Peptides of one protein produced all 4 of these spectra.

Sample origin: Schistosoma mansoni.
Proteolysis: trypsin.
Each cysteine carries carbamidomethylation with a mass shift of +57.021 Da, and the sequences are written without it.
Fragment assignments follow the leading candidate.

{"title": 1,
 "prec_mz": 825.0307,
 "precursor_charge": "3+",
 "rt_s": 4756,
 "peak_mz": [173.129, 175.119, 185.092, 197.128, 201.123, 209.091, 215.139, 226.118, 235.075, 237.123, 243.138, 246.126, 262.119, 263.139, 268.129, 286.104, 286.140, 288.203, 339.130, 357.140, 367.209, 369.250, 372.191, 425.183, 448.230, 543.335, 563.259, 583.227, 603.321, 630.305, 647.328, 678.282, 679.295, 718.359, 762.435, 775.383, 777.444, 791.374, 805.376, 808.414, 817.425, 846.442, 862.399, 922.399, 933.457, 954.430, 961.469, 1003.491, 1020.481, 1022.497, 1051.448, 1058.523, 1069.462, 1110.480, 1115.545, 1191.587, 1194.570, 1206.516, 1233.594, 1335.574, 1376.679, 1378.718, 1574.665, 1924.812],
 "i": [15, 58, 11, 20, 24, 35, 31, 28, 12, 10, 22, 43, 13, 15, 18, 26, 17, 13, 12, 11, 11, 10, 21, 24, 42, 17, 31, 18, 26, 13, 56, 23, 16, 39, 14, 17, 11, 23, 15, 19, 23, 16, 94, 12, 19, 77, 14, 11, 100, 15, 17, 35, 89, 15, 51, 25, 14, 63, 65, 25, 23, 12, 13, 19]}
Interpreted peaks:
175.119 y1+ +R
288.203 y2+ +L
448.230 y3+ +C
563.259 y4+ +D
678.282 y5+ +D
791.374 y6+ +I
954.430 y7+ +Y
1069.462 y8+ +D
1206.516 y9+ +H
1335.574 y10+ +E
1051.448 y16++
372.191 b3+ +NKE
243.138 b4++ +I
1574.665 y12-NH3+
1924.812 y15-CH4SO+
226.118 b2-NH3+
Peptide call: NKEIM[Oxidation]SYQQEHDYIDDCLR 99%

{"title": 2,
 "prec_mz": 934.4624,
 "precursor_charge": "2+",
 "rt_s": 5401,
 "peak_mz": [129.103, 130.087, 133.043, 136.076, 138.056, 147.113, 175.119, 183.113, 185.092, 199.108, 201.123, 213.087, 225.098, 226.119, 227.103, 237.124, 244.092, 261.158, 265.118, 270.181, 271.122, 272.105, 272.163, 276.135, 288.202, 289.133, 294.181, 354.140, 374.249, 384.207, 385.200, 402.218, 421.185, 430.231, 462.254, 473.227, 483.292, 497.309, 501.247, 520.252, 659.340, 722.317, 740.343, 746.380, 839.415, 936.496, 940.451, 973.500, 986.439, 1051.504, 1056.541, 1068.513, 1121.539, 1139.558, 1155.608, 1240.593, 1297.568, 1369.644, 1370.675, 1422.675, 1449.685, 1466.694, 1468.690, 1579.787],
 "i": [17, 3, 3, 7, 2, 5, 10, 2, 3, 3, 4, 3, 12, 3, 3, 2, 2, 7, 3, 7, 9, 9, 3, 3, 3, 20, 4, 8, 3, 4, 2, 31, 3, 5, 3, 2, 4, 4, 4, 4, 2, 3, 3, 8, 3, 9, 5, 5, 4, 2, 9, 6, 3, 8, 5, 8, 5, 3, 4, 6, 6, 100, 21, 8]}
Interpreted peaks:
175.119 y1+ +R
288.202 y2+ +I
740.343 y5+ +CEY
839.415 y6+ +V
940.451 y7+ +T
1068.513 y8+ +Q
1139.558 y9+ +A
1240.593 y10+ +T
1369.644 y11+ +E
1466.694 y12+ +P
1579.787 y13+ +I
289.133 b2+ +CK
402.218 b3+ +I
722.317 y5-H2O+
1051.504 y8-NH3+
1121.539 y9-H2O+
1449.685 y12-NH3+
271.122 b2-H2O+
272.105 b2-NH3+
384.207 b3-H2O+
133.043 a1+
183.113 internal TV-H2O
199.108 internal PE-CO
201.123 internal TV
227.103 internal PE
136.076 imm(Y)
Peptide call: CKIPETAQTVCEYIR 90%

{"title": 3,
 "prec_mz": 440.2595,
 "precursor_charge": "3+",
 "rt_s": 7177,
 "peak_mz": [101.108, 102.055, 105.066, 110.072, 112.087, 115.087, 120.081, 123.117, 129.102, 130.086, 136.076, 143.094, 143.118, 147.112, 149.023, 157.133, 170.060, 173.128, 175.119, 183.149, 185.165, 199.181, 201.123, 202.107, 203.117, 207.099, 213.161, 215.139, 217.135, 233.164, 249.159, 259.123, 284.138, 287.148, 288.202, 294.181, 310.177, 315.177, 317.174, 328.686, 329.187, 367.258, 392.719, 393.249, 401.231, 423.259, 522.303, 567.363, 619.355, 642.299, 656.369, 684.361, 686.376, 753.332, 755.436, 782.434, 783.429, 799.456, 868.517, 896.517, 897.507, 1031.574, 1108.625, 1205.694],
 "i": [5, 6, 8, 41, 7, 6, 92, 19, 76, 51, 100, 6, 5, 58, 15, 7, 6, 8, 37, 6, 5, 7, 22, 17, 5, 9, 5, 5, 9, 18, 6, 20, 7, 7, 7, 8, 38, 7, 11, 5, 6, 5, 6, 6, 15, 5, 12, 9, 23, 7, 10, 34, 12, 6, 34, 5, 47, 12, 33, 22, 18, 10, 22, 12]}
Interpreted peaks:
147.112 y1+ +K
310.177 y2+ +Y
423.259 y3+ +L
1108.625 y8+
1205.694 y9+ +P
896.517 b7+
129.102 y1-H2O+
130.086 y1-NH3+
183.149 a2+
868.517 a7+
401.231 internal PFR
684.361 internal PFRPW
783.429 internal PFRPWV
101.108 imm(K)
112.087 imm(R-NH3)
120.081 imm(F)
136.076 imm(Y)
Peptide call: IPFRPWVLYK 99%

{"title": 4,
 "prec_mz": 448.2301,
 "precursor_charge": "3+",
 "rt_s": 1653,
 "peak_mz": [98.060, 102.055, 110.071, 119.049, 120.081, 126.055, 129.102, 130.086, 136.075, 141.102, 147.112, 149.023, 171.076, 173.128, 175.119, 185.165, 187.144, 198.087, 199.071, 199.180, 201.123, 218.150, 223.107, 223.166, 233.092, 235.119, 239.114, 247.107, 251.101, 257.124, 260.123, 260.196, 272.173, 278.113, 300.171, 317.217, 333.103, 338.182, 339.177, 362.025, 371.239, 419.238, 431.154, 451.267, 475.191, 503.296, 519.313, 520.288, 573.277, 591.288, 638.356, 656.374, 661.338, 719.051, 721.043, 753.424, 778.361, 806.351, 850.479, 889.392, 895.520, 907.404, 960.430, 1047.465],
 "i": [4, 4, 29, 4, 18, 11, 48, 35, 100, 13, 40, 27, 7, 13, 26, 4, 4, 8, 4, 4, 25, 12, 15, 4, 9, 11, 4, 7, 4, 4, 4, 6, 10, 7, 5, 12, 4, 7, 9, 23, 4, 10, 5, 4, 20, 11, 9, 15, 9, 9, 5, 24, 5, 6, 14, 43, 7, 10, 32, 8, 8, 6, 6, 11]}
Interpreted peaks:
147.112 y1+ +K
260.196 y2+ +I
519.313 y5+ +TAS
656.374 y6+ +H
753.424 y7+ +P
850.479 y8+ +P
129.102 y1-H2O+
130.086 y1-NH3+
201.123 y4-NH3++
638.356 y6-H2O+
198.087 b2-H2O+
199.071 b2-NH3+
475.191 b4-H2O+
806.351 b7-H2O+
907.404 b8-H2O+
223.107 internal SY-CO
233.092 internal SY-H2O
235.119 internal PH
239.114 internal HT
251.101 internal SY
260.123 internal TAS
278.113 internal YN
591.288 internal PPHTAS
110.071 imm(H)
136.075 imm(Y)
Peptide call: QSYNPPHTASIK 99%

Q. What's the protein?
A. DUF3800 domain-containing protein (G4LX23).

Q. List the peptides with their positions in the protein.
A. NKEIMSYQQEHDYIDDCLR (3-21), IPFRPWVLYK (89-98), CKIPETAQTVCEYIR (132-146), QSYNPPHTASIK (219-230).

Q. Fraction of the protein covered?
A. Coverage by residue: 56 of 300 (19%).